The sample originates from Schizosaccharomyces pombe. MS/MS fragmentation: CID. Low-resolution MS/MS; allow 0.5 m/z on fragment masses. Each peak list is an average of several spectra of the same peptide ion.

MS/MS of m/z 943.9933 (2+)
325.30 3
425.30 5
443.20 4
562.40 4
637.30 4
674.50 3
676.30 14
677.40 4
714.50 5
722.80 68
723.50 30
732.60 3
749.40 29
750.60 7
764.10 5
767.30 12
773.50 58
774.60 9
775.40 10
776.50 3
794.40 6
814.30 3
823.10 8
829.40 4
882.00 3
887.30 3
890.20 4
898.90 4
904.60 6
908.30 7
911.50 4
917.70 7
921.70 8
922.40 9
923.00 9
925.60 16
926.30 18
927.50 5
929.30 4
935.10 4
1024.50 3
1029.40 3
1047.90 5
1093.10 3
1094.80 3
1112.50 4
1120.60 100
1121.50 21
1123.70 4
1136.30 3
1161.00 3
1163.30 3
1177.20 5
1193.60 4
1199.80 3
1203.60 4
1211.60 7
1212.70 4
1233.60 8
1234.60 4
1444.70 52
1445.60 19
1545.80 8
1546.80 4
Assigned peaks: y(5) 676.30, y(6) 775.40, y(7) 922.40, y(9) 1120.60, y(10) 1233.60, y(11)^2 674.50, y(12) 1444.70, y(12)^2 722.80, y(13) 1545.80, y(13)^2 773.50, y(14)^2 823.10, b(4) 443.20, b(7) 767.30, b(10) 1112.50, b(11) 1211.60, b(4)-H2O 425.30, b(6)-NH3 637.30, b(7)-H2O 749.40, b(11)-H2O 1193.60, precursor-H2O^2 935.10, y(5) M+1 677.40, b(7)-H2O M+1 750.60, y(6) M+1 776.50, y(9) M+1 1121.50, b(11) M+1 1212.70, y(10) M+1 1234.60, y(12) M+1 1445.60, y(13) M+1 1546.80
Candidate peptides:
- ELVTPNLPTFVNNC(cam)LR, probability 99%
Modifications: carbamidomethylation on C14 | Elemental formula: C83H135N23O25S | Explained intensity: 69% | Backbone bonds with an ion: 9 of 15 | Protein: Pre-rRNA-processing protein rix1 (rix1, P87243) | Species: Schizosaccharomyces pombe